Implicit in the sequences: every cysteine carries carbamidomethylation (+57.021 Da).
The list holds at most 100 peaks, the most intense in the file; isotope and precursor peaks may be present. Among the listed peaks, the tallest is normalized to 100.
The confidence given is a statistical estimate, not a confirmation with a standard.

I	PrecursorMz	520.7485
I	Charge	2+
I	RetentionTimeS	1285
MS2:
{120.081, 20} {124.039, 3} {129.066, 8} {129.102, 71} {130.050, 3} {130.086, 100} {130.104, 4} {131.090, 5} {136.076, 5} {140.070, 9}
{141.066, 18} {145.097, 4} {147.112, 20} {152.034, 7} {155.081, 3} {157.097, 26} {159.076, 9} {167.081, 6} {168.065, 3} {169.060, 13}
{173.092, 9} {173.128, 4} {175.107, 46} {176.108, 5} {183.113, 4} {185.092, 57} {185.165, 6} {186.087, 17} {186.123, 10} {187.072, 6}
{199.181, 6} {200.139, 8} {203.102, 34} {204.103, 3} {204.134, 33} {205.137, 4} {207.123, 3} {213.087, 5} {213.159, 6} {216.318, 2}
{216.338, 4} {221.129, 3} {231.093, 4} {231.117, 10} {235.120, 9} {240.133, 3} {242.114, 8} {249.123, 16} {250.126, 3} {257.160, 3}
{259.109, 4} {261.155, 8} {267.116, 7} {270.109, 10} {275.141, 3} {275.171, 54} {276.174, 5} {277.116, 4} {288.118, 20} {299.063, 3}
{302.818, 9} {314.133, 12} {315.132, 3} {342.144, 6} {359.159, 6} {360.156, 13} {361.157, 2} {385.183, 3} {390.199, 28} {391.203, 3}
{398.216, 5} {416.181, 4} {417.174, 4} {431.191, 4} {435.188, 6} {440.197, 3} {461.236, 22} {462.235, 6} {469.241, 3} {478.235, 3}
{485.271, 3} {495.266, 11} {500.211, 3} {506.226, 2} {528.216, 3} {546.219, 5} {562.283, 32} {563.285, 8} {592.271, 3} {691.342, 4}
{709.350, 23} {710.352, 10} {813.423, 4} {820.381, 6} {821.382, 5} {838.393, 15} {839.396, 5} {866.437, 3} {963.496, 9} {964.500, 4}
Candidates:
  TTEFTADAGK [near certain, 99%]
Modified residues: none | Formula: C44H69N11O18 | Theoretical neutral mass: 1039.4822 Da | Error: +0.2 ppm | Matched intensity: 70% | Bond coverage: 8 of 9 | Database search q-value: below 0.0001 | Observed mass: 1039.482 Da | Order not shown by the fragments: none
Fragment ions: 120.08 is immonium F, 129.07 is internal AG, 129.10 is y1-H2O, 130.09 is y1-NH3, 130.10 is y1-H2O isotope, 131.09 is y1-NH3 isotope, 145.10 is internal TA-CO, 147.11 is y1, 155.08 is internal TA-H2O, 159.08 is internal AD-CO, 173.09 is internal TA, 175.11 is a2, 176.11 is a2 isotope, 185.09 is b2-H2O, 186.12 is y2-H2O, 187.07 is internal AD, 203.10 is b2, 204.10 is b2 isotope, 204.13 is y2, 205.14 is y2 isotope, 221.13 is internal FT-CO, 249.12 is internal FT, 250.13 is internal FT isotope, 257.16 is y3-H2O, 259.11 is internal EF-H2O, 270.11 is internal TAD-H2O, 275.17 is y3, 276.17 is y3 isotope, 277.12 is internal EF, 288.12 is internal TAD, 314.13 is b3-H2O, 390.20 is y4, 391.20 is y4 isotope, 435.19 is internal FTAD, 461.24 is y5, 462.24 is y5 isotope, 562.28 is y6, 563.29 is y6 isotope, 691.34 is y7-H2O, 709.35 is y7, 710.35 is y7 isotope, 820.38 is y8-H2O, 821.38 is y8-H2O isotope, 838.39 is y8, 839.40 is y8 isotope

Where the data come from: The study covers Candida albicans and Proteus mirabilis HI4320. Proteolytic enzyme: trypsin. Measurements were performed with Q Exactive HF as the instrument.